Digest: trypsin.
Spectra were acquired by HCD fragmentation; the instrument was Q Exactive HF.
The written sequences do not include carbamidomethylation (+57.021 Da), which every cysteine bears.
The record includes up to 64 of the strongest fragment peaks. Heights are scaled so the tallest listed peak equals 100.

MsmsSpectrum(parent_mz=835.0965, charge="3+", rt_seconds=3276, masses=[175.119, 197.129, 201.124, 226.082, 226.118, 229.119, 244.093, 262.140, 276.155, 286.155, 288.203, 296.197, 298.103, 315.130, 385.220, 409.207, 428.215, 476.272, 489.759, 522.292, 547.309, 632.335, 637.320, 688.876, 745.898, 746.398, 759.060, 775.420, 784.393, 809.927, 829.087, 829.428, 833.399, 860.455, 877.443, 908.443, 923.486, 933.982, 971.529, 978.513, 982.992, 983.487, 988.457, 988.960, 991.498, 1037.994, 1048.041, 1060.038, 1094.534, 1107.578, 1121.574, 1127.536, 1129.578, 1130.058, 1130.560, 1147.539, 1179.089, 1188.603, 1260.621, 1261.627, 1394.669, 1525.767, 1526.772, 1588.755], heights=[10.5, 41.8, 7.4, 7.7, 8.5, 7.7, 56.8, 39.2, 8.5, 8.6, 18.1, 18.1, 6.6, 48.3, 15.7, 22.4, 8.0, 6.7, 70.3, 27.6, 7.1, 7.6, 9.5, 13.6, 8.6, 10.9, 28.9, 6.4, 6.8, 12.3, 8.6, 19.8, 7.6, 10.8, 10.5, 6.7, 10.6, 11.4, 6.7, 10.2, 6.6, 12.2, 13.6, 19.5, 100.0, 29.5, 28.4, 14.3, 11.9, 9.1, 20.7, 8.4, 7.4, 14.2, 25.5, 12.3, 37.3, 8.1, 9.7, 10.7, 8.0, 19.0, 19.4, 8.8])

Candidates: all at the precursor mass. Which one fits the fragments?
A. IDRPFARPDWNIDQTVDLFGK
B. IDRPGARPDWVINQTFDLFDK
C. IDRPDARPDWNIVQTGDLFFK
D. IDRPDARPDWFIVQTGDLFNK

B, that is, IDRPGARPDWVINQTFDLFDK. Matched b and y fragment ions: 4 for A, 23 for B, 4 for C and 4 for D.

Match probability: 99%
Matched peaks:
991.498,b17++
489.759,b9++
262.140,y2+
1179.089,b20++
759.060,y19+++
1048.041,b18++
522.292,y4+
409.207,y3+
1121.574,b19++
829.428,precursor-NH3+++
1526.772,y12+ isotope
1525.767,y12+
385.220,b3+
1060.038,y18++
688.876,b12++
809.927,b14++
983.487,y16++ isotope
933.982,b16++
746.398,b13++ isotope
860.455,b15++
978.513,b9+
637.320,y5+
829.087,precursor-H2O+++
286.155,int WV
745.898,b13++
226.118,int PGA
1127.536,y9+
229.119,b2+
632.335,b11++
1129.578,y19-NH3++
201.124,a2+
784.393,y6+
982.992,y16++